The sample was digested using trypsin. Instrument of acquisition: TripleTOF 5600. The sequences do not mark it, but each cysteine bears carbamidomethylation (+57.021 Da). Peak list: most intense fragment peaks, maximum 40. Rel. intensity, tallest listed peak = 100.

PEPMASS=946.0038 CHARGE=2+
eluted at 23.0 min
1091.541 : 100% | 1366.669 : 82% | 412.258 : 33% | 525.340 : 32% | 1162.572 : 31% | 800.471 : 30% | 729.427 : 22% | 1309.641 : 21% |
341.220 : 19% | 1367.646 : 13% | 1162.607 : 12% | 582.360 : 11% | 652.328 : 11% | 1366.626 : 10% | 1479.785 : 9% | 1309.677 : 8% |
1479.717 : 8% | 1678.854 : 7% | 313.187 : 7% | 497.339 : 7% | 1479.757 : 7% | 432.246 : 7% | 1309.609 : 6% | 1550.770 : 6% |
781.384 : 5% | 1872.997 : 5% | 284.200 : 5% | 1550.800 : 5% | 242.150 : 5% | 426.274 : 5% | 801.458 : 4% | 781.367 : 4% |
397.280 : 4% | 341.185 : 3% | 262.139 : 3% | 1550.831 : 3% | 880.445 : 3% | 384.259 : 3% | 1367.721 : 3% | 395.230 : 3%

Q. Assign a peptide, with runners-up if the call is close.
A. VLQAIGFAPNVEGYGLDK
Confidence: 0.99

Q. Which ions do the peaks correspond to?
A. 1091.541 [y10+], 1366.669 [y13+], 412.258 [b4+], 525.340 [b5+], 1162.572 [y11+], 800.471 [b8+], 729.427 [b7+], 1309.641 [y12+], 341.220 [b3+], 582.360 [b6+], 652.328 [y6+], 1678.854 [y16+], 313.187 [int. LQA], 1479.757 [y14+], 432.246 [y4+], 1550.770 [y15+], 242.150 [int. LQ], 426.274 [int. LQAI], 781.367 [y7+], 262.139 [y2+], 880.445 [y8+], 384.259 [a4+], 395.230 [b4-NH3+]

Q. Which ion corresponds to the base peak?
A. The ion y10+ gives the peak at m/z 1091.541; it corresponds to the last 10 residues (PNVEGYGLDK), charge 1+.